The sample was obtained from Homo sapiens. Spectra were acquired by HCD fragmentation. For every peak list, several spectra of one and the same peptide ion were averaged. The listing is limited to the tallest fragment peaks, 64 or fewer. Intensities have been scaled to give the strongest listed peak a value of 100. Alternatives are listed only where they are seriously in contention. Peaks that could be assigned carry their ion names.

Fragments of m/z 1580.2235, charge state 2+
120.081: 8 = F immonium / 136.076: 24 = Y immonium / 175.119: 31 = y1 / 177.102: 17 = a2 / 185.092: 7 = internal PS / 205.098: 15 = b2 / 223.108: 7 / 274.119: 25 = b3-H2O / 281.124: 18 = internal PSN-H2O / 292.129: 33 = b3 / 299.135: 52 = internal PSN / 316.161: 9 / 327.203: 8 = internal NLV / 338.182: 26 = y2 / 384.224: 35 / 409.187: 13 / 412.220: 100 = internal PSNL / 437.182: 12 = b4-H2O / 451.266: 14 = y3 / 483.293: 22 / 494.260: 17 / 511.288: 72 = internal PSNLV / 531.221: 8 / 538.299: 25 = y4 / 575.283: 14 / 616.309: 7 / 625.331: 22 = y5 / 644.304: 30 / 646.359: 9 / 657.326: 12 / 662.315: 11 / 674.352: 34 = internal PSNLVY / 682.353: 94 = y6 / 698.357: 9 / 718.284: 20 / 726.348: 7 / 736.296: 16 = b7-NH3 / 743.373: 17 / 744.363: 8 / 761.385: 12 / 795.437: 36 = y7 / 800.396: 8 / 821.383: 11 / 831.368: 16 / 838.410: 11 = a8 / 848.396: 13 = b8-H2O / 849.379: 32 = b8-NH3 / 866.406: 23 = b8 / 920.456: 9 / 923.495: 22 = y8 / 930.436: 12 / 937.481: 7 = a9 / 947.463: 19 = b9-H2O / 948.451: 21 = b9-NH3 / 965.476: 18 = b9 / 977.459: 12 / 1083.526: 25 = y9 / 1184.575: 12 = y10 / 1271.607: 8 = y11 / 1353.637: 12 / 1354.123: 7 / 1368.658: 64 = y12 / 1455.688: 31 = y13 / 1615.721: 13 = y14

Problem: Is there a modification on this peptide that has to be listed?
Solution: Yes. Present: carbamidomethylation on C15 and carbamidomethylation on C20.

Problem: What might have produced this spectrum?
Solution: GFSYPSNLVYSTDLC[Carbamidomethyl]SPSTC[Carbamidomethyl]QLGSSLYR
Confidence: high

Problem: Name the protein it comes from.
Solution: Keratin-associated protein 13-2 (KRTAP13-2, Q52LG2), residues 27 to 54.

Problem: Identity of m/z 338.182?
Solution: Ion y2 is the peak at m/z 338.182: the last 2 residues (YR), charge 1+.

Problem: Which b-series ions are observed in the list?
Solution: b2, b3, b8 and b9.

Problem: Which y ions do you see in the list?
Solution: y1, y2, y3, y4, y5, y6, y7, y8, y9, y10, y11, y12, y13 and y14.